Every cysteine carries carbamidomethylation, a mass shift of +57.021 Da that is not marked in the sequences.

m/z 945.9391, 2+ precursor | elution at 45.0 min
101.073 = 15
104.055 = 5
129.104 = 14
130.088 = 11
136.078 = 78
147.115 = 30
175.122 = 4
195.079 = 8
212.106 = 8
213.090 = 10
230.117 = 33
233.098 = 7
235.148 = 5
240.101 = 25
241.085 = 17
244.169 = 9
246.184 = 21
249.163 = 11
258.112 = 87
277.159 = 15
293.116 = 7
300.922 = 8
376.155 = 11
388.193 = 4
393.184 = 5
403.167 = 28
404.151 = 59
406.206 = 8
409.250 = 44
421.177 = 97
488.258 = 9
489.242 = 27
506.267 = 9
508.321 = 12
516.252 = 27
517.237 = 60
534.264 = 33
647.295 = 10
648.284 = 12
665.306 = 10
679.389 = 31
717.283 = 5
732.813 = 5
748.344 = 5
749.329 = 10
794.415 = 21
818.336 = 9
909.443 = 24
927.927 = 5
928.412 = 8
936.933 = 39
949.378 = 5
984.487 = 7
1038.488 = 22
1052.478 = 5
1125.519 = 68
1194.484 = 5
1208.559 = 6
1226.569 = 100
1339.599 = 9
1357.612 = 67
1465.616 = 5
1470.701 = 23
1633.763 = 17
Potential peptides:
1) QEYLMTSEDDGNVYVK, 0.99
Modified residues: none
Chemical formula: C81H123N19O31S
Error: +15.0 ppm
Share of listed intensity explained: 89%
Observed mass: 1889.864 Da
Residues whose order the peaks leave open: Q1-E2, G11-N12
Explained peaks: a1 = 101.073 | immonium M = 104.055 | y1-H2O = 129.104 | y1-NH3 = 130.088 | immonium Y = 136.078 | y1 = 147.115 | a2 = 230.117 | int(MT) = 233.098 | b2-H2O = 240.101 | b2-NH3 = 241.085 | y2 = 246.184 | int(YL-CO) = 249.163 | b2 = 258.112 | int(YL) = 277.159 | int(EY) = 293.116 | int(EYL-H2O) = 388.193 | a3 = 393.184 | b3-H2O = 403.167 | b3-NH3 = 404.151 | int(EYL) = 406.206 | y3 = 409.250 | b3 = 421.177 | a4 = 506.267 | y4 = 508.321 | b4-H2O = 516.252 | b4-NH3 = 517.237 | b4 = 534.264 | b5-H2O = 647.295 | b5-NH3 = 648.284 | b5 = 665.306 | y6 = 679.389 | b6-H2O = 748.344 | b6-NH3 = 749.329 | y7 = 794.415 | y8 = 909.443 | precursor-H2O++ = 936.933 | y9 = 1038.488 | y10 = 1125.519 | b10-H2O = 1194.484 | y11-H2O = 1208.559 | y11 = 1226.569 | y12-H2O = 1339.599 | y12 = 1357.612 | y13 = 1470.701 | y14 = 1633.763

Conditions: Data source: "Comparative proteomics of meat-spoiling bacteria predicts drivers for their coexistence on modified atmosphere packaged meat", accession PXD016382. Recorded for this sample: material: bacterial cells; medium: meat simulation medium; time: exponential growth phase. The proteins had been digested by trypsin. Instrument used: Q Exactive HF-X. Fragmentation used: HCD.